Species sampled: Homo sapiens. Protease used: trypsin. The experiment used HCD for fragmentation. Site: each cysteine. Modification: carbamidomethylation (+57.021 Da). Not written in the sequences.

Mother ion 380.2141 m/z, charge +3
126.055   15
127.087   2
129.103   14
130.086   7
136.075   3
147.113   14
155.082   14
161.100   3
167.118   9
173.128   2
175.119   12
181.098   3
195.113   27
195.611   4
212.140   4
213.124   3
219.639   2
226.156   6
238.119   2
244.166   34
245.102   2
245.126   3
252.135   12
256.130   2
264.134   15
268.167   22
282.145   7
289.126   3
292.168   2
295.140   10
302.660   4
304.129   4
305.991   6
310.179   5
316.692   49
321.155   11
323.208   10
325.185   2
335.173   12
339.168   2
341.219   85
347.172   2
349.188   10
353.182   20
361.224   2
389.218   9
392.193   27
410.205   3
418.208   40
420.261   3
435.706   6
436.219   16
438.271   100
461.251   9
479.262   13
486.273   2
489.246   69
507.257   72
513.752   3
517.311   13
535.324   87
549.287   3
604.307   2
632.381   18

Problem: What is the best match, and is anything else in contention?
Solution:
- PGPPSAPPPPPK - 99%

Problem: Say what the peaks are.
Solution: 127.09 -> a2+; 129.10 -> y1-H2O+; 130.09 -> y1-NH3+; 147.11 -> y1+; 155.08 -> b2+; 167.12 -> internal PP-CO; 195.11 -> internal PP; 219.64 -> y4++; 226.16 -> y2-H2O+; 238.12 -> internal PSA-H2O; 244.17 -> y2+; 252.14 -> b3+; 256.13 -> internal PSA; 264.13 -> internal PPS-H2O; 268.17 -> y5++; 282.15 -> internal PPS; 292.17 -> internal PPP; 316.69 -> y6++; 323.21 -> y3-H2O+; 339.17 -> internal GPPS; 341.22 -> y3+; 349.19 -> b4+; 353.18 -> internal PPSA; 389.22 -> internal PPPP; 418.21 -> b5-H2O+; 420.26 -> y4-H2O+; 436.22 -> b5+; 438.27 -> y4+; 479.26 -> a6+; 486.27 -> internal PPPPP; 489.25 -> b6-H2O+; 507.26 -> b6+; 535.32 -> y5+; 604.31 -> b7+; 632.38 -> y6+

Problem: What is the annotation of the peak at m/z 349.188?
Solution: Assignment for m/z 349.188: b4+, i.e. the first 4 residues (PGPP), charge 1+.

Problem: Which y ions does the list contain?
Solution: y1, y2, y3, y4, y5 and y6.

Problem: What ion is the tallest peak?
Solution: Peak m/z 438.271 -> y4+: the last 4 residues (PPPK), charge 1+.